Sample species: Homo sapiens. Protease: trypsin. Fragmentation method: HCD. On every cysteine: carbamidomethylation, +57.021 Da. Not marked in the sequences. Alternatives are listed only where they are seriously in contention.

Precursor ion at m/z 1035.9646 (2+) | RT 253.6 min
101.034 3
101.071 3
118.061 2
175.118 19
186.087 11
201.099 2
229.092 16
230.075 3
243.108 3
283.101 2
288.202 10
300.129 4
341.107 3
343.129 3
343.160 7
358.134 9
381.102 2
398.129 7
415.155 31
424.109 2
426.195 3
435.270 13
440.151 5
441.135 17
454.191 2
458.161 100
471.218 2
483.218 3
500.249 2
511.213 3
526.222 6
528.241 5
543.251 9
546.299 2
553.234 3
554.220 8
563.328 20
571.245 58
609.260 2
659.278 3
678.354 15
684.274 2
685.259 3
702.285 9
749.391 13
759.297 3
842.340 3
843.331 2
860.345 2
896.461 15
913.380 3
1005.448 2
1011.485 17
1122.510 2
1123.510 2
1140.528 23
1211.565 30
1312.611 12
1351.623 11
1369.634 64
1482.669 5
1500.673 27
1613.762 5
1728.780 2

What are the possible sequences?
1. [+43.0058]-GQNDLMGTAEDFADQFLR (near certain, 99%)

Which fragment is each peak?
- 101.034: b1
- 101.071: imm. Q
- 175.118: y1
- 201.099: a2
- 229.092: b2
- 230.075: ND internal
- 243.108: QN internal
- 288.202: y2
- 343.160: NDL internal
- 358.134: QND internal
- 435.270: y3
- 440.151: b4-H2O
- 441.135: b4-NH3
- 458.161: b4
- 471.218: QNDL internal
- 543.251: a5
- 546.299: y4-NH3
- 553.234: b5-H2O
- 554.220: b5-NH3
- 563.328: y4
- 571.245: b5
- 678.354: y5
- 684.274: b6-H2O
- 685.259: b6-NH3
- 702.285: b6
- 749.391: y6
- 842.340: b8-H2O
- 843.331: b8-NH3
- 860.345: b8
- 896.461: y7
- 913.380: b9-H2O
- 1011.485: y8
- 1122.510: y9-H2O
- 1123.510: y9-NH3
- 1140.528: y9
- 1211.565: y10
- 1312.611: y11
- 1351.623: y12-H2O
- 1369.634: y12
- 1482.669: y13-H2O
- 1500.673: y13
- 1613.762: y14
- 1728.780: y15

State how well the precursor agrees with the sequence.
Using the theoretical m/z of 1035.9629, one obtains an error of +1.6 ppm.

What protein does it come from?
Surfeit locus protein 4 (SURF4, O15260), residues 2 to 19.

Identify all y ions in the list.
y1, y2, y3, y4, y5, y6, y7, y8, y9, y10, y11, y12, y13, y14 and y15.